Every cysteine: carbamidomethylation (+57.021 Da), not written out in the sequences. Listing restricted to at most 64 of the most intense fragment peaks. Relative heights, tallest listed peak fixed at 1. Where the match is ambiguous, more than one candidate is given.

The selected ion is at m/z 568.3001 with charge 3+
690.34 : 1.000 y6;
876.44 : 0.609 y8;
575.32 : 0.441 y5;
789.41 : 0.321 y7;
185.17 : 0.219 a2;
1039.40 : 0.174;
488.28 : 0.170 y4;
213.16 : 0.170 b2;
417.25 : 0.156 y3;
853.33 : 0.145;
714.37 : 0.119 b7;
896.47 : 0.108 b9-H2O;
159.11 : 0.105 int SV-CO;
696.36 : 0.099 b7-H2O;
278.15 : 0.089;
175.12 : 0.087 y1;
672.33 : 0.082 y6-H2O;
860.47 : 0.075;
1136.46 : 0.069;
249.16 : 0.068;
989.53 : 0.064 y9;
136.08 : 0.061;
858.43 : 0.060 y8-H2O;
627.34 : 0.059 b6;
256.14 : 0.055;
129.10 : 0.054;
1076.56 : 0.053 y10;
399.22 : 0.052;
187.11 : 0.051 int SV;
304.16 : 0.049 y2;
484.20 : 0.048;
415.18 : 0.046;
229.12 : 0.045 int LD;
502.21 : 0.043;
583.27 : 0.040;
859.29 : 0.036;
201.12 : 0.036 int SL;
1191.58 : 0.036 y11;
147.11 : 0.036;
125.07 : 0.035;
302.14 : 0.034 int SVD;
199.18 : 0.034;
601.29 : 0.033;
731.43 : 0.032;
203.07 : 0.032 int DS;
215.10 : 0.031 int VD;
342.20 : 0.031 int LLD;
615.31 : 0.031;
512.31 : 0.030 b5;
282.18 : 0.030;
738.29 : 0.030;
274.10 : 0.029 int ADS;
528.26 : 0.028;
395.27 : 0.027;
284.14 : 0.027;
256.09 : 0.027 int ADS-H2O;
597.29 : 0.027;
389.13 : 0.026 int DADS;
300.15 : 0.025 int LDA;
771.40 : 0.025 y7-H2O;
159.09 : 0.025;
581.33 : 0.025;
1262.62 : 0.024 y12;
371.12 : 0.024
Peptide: VLLDADSLSVDSALER
Chance of being right: 0.99
Molecular formula: C72H123N19O28
Calculated monoisotopic mass: 1701.8785 Da
Error: -0.0 ppm
Explained intensity: 75%
From protein: Maternal protein exuperantia (LOC113506357, A0A7E5WWX7)
Position in protein: 192-207
Species: Trichoplusia ni

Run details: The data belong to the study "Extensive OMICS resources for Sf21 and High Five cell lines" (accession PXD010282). Species listed for the study: Spodoptera frugiperda and Trichoplusia ni. The sample: strain: High Five; material: cells; extract: tryptic peptides, high pH reversed-phase prefractionated; method: MaxQuant Andromeda peak list, HCD FTMS. Digestion enzyme: trypsin. Where isotope peaks gave a fragment's charge, it was converted to its singly charged m/z.